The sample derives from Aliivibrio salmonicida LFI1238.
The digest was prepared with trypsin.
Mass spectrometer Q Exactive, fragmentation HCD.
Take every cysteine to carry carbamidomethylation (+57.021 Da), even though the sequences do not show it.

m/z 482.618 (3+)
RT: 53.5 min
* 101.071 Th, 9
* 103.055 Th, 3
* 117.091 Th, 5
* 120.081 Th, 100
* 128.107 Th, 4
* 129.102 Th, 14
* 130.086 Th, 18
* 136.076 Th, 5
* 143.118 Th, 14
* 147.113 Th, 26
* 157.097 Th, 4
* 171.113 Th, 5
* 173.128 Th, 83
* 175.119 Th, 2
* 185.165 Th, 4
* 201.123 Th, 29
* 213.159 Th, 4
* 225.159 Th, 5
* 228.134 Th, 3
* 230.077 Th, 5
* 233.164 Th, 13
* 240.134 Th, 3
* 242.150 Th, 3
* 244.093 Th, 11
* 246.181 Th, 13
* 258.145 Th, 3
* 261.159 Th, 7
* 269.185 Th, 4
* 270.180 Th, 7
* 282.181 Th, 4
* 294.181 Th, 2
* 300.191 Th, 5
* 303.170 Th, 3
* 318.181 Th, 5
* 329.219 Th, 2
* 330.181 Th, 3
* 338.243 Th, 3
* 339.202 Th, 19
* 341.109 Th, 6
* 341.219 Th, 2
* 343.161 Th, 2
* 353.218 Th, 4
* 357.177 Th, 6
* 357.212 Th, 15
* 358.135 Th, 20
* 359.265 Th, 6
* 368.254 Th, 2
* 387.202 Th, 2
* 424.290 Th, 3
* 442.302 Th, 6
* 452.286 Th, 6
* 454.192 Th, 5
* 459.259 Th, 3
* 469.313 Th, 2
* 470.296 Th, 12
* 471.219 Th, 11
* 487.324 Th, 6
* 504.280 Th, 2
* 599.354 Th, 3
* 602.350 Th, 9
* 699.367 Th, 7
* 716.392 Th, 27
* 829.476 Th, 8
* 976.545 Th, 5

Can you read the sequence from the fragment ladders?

A neutral mass of 1444.832 Da follows from the precursor at m/z 482.618 with charge 3+.

For the y series, read from the C-terminus and start from water plus a proton (19.018):
y1 147.113: +128.095 = K
y2 246.181: +99.068 = V
y3 359.265: +113.084 = L/I
y4 487.324: +128.059 = Q
y5 602.350: +115.026 = D
y6 716.392: +114.042 = N
y7 829.476: +113.084 = L/I
y8 976.545: +147.069 = F
Subtract the last y ion from the whole peptide (MH+): 469.29 = an open gap

b fragments, read from the N-terminus, starting with one proton (1.007):
b2 201.123: +200.116 = a gap, perhaps L/I + S, or T + V
b3 300.191: +99.068 = V
b4 357.212: +57.021 = G
b5 470.296: +113.084 = L/I

Reading, N- to C-terminus: (200.116 Da)VGLFLNDQLVK (unresolved stretches are given as masses). L = Leu or Ile.

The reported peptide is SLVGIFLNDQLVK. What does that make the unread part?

200.116: SL, 200.116 by calculation
The peptide's calculated mass is 1444.829 Da.

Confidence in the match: high, 99%
Peak identities: 147.113 (y1) | 246.181 (y2) | 359.265 (y3) | 487.324 (y4) | 602.350 (y5) | 716.392 (y6) | 829.476 (y7) | 976.545 (y8) | 201.123 (b2) | 300.191 (b3) | 357.212 (b4) | 470.296 (b5) | 129.102 (y1-H2O) | 130.086 (y1-NH3) | 469.313 (y4-H2O) | 699.367 (y6-NH3) | 282.181 (b3-H2O) | 339.202 (b4-H2O) | 452.286 (b5-H2O) | 599.354 (b6-H2O) | 173.128 (a2) | 329.219 (a4) | 442.302 (a5) | 143.118 (int GI-CO) | 157.097 (int VG) | 171.113 (int GI) | 185.165 (int LV-CO) | 213.159 (int LV) | 228.134 (int LN) | 230.077 (int ND) | 233.164 (int IF-CO) | 242.150 (int QL) | 244.093 (int DQ) | 261.159 (int IF) | 270.180 (int LVG) | 318.181 (int GIF) | 341.219 (int QLV) | 343.161 (int LND) | 357.177 (int DQL) | 358.135 (int NDQ) | 471.219 (int LNDQ) | 101.071 (Imm-Q) | 120.081 (Imm-F)